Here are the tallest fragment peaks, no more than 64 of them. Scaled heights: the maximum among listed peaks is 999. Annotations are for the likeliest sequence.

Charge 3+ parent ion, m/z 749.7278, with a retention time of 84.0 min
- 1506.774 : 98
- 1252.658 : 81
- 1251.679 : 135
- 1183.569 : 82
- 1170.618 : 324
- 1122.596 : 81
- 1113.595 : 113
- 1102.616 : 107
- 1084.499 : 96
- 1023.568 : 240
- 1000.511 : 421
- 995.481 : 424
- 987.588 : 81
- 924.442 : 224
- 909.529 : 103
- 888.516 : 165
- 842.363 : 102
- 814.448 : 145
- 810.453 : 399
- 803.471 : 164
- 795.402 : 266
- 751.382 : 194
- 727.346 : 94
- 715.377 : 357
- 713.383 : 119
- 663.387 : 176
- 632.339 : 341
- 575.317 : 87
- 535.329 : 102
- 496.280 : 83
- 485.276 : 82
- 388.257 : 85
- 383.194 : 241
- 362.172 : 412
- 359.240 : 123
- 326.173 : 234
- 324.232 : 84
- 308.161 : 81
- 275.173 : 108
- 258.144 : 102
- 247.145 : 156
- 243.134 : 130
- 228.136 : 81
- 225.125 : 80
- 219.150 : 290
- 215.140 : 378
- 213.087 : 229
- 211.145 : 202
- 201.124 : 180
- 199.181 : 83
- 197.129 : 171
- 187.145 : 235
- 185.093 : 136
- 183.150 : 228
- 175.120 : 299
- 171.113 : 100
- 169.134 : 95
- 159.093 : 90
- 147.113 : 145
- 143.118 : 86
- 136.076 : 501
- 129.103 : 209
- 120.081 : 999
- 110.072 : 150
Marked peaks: {"175.120": "y1", "359.240": "y3", "575.317": "y5", "632.339": "y6", "795.402": "y7", "924.442": "y8", "995.481": "y9", "215.140": "b2", "485.276": "b5", "713.383": "b7", "308.161": "y6-17(2+)", "197.129": "b2-18", "187.145": "a2", "326.173": "int(IDP)", "136.076": "Y immonium"}
Putative IDs:
1. TLGNVIDPLDTIAEYGTDALR (90%)
PTMs: none; Molecular formula: C98H159N25O35; Intensity explained: 29%; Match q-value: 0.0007; Residues the ladder does not order: T1-L2, G3-V5, I6-D7, P8-I12, T17-D18, A19-L20

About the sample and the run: Cleavage enzyme: trypsin. Fragmentation by HCD.